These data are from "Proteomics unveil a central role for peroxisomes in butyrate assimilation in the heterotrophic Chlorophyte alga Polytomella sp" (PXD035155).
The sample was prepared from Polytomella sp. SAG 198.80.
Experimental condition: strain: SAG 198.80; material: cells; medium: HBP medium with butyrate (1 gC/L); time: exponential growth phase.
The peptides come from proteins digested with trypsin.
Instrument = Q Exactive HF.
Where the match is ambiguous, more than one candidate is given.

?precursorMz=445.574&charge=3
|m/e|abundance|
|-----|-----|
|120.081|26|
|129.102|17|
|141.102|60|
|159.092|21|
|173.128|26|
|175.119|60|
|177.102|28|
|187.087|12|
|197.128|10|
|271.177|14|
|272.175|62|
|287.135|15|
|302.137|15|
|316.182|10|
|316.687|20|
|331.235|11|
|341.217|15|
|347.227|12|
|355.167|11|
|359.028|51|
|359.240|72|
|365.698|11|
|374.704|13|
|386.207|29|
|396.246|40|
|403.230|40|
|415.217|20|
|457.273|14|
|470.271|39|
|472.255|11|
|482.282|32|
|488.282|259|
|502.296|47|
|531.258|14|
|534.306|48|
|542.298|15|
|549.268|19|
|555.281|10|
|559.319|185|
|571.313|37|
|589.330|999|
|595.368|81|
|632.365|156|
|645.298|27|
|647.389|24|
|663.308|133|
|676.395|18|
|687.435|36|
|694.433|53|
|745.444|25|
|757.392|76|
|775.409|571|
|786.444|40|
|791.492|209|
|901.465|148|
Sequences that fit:
  GFTKDNLAEALR | firm
Mods: none
Elemental formula: C58H95N17O19
Monoisotopic mass: 1333.6990 Da
Backbone bonds with an ion: 7 of 11
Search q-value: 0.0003
Protein match: Malate dehydrogenase (PPAR00522_LOCUS17819, A0A6U0Y689)
Position in protein: 79-90
Stretches of unproven order: G1-K4, A10-L11
Peak annotations: 120.081: imm(F) | 175.119: y1 | 177.102: a2 | 187.087: b2-H2O | 271.177: y2-NH3 | 359.240: y3 | 415.217: b8-H2O++ | 470.271: y4-H2O | 488.282: y4 | 531.258: b5-H2O | 542.298: y5-NH3 | 549.268: b5 | 559.319: y5 | 645.298: b6-H2O | 663.308: b6 | 786.444: y7 | 901.465: y8